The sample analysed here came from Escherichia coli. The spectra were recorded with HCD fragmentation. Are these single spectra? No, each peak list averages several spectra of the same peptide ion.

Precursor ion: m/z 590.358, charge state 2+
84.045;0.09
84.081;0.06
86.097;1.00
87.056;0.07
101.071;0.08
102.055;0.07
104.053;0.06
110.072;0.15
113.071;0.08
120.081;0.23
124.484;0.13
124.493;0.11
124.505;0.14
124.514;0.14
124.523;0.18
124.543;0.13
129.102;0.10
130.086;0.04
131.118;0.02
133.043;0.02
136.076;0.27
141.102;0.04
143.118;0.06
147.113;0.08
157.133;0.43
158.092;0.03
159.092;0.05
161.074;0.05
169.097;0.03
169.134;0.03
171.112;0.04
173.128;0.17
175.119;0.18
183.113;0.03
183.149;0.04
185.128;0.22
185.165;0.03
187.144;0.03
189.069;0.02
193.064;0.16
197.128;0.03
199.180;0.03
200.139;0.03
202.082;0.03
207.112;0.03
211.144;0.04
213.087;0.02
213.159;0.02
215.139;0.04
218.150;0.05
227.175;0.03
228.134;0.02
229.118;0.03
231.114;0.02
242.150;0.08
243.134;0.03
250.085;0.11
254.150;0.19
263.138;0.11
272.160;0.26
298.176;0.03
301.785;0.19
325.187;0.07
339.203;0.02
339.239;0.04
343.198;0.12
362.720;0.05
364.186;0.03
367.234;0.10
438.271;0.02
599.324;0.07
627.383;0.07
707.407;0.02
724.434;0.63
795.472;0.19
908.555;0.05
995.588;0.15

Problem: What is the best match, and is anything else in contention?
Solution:
- AISLAPPLLER	99%

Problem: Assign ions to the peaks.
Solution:
  86.097 Imm-L/I
  724.434 y6
  157.133 a2
  272.160 b3
  185.128 b2
  254.150 b3-H2O
  795.472 y7
  175.119 y1
  995.588 y9
  367.234 b4-H2O
  84.045 Imm-E-H2O
  627.383 y5
  102.055 Imm-E
  362.720 y6²⁺
  908.555 y8
  211.144 internal-PL
  215.139 internal-LE-CO
  183.149 internal-PL-CO
  141.102 internal-AP-CO
  169.097 internal-AP
  199.180 internal-LL-CO
  227.175 internal-LL
  243.134 internal-LE
  158.092 y1-NH3
  707.407 y6-NH3
  438.271 b5-H2O

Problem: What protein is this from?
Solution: HTH-type transcriptional regulator CynR (cynR, P27111), residues 253 to 263.

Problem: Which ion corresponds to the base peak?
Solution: Identity of m/z 86.097: Imm-L/I - the immonium ion of leucine or isoleucine.